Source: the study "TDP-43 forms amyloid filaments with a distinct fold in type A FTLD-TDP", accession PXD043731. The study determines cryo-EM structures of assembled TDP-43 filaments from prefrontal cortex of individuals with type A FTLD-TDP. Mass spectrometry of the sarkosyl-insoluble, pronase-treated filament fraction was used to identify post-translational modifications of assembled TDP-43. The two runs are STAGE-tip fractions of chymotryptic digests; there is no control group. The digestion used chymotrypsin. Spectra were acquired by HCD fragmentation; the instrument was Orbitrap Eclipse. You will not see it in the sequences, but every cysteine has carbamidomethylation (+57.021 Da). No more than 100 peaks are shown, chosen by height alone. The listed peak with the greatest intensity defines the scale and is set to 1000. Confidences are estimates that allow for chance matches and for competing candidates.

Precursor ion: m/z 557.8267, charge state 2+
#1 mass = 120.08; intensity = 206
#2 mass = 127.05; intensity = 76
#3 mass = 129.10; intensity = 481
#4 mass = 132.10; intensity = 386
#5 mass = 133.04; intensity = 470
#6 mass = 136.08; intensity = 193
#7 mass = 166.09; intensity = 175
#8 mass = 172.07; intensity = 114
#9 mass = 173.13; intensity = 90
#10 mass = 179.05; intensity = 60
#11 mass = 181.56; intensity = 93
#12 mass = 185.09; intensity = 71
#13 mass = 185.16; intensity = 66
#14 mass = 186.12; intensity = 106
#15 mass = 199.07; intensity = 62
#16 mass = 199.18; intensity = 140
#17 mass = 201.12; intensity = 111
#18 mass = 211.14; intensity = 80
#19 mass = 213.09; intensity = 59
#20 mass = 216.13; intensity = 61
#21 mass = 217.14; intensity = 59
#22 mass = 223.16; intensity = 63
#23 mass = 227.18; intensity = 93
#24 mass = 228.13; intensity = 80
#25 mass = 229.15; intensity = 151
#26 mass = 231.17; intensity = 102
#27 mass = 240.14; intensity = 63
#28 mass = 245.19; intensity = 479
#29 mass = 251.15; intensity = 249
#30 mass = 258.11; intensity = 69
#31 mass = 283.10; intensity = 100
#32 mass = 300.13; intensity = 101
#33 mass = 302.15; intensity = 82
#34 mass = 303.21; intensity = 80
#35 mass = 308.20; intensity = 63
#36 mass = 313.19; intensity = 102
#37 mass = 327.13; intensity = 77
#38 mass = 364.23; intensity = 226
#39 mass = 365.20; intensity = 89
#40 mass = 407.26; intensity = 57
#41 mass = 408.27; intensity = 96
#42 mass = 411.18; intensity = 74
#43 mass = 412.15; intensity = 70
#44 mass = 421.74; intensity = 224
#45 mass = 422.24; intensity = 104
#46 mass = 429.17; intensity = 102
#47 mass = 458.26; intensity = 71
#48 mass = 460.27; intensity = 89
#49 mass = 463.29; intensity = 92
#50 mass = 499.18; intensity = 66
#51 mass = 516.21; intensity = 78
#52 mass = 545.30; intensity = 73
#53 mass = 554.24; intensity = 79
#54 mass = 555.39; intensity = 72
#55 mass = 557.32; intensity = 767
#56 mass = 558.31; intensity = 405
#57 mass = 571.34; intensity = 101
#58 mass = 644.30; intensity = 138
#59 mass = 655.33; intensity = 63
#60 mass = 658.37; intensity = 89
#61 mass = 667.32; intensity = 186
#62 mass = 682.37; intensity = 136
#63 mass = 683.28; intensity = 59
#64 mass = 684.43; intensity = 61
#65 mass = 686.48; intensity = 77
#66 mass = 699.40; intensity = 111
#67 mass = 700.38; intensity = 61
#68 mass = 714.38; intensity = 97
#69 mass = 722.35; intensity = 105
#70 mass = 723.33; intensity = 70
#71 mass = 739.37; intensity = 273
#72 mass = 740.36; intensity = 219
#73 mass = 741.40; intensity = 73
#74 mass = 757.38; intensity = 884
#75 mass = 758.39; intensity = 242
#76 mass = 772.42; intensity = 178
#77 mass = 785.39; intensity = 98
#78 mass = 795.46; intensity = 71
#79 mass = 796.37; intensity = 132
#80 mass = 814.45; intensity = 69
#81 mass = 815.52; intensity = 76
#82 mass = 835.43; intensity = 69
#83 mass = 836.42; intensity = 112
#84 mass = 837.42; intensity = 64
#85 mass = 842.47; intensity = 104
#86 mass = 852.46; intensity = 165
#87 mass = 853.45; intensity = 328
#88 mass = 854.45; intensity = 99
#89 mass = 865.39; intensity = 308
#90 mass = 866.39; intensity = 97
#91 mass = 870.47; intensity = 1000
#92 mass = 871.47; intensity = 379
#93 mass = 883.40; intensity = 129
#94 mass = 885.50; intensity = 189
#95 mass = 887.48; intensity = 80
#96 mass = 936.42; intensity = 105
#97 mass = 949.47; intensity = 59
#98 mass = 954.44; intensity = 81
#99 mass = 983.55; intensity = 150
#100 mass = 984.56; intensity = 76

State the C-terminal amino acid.
Leucine or isoleucine [L/I].

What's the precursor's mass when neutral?
(m/z − 1.00728) × 2 = 1113.639 Da.

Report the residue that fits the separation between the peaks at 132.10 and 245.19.
The interval measures 113.09 and matches leucine or isoleucine (L/I), residue mass 113.08.

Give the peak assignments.
b8 = 870.47, b7 = 757.38, y2 = 245.19, y1 = 132.10, b8 iso1 = 871.47, b8-NH3 = 853.45, b7-H2O = 739.37, b7 iso1 = 758.39, b7-NH3 = 740.36, b8-H2O = 852.46, b9 = 983.55, b6 = 644.30, b2 = 172.07, a8 = 842.47, b4 = 429.17, b3 = 300.13, b3-NH3 = 283.10, b8-NH3 iso1 = 854.45, y7++ = 408.27, y2-H2O = 227.18, y8-H2O++ = 463.29, b5 = 516.21, y6 = 686.48, b9 iso1 = 984.56, y7 = 815.52, ESKL internal = 458.26, b4-NH3 = 412.15, b5-NH3 = 499.18

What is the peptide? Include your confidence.
- GNQESKLIIL, 0.99

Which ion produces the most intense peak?
The peak at m/z 870.47 is b8: the first 8 residues (GNQESKLI), charge 1+.

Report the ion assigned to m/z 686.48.
Peak m/z 686.48 -> y6: the last 6 residues (SKLIIL), charge 1+.

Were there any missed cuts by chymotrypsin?
Number missed: 1, directly after L7.

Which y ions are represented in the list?
y1, y2, y6 and y7.